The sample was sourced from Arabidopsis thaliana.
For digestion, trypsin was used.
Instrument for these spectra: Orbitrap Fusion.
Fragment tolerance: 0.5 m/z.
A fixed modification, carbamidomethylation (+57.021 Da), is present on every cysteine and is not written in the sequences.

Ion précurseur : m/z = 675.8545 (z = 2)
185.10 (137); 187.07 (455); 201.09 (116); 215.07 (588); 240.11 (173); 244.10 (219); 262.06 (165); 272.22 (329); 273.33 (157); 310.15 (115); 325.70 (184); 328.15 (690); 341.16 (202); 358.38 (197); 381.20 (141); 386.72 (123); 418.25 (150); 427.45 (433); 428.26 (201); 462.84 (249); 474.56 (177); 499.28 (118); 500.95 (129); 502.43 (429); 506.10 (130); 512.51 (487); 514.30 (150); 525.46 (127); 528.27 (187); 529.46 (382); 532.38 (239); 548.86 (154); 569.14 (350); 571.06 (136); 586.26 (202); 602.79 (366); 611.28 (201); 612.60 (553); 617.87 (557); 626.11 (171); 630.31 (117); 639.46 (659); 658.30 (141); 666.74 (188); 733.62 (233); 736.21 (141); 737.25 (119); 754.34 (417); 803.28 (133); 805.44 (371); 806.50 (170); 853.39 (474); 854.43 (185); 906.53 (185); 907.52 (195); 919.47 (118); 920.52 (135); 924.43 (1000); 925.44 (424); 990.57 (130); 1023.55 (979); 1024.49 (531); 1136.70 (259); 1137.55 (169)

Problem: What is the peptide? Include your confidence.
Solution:
#1 DVIVAVDHGPNSK (prob. 99%)

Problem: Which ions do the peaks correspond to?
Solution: 924.43 (y9), 1023.55 (y10), 328.15 (b3), 639.46 (y6), 215.07 (b2), 1024.49 (y10 isotope), 512.51 (y10^2+), 853.39 (y8), 187.07 (a2), 427.45 (y8^2+ or b4), 502.43 (b10^2+ or y5), 925.44 (y9 isotope), 754.34 (y7), 602.79 (b12^2+), 569.14 (y11^2+), 1136.70 (y11), 462.84 (y9^2+), 666.74 (p-18^2+), 854.43 (y8 isotope), 906.53 (b9), 1137.55 (y11 isotope), 310.15 (b3-18)

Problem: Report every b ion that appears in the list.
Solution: b2, b3, b9 and b12.

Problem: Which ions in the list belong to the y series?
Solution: y6, y7, y8, y9, y10 and y11.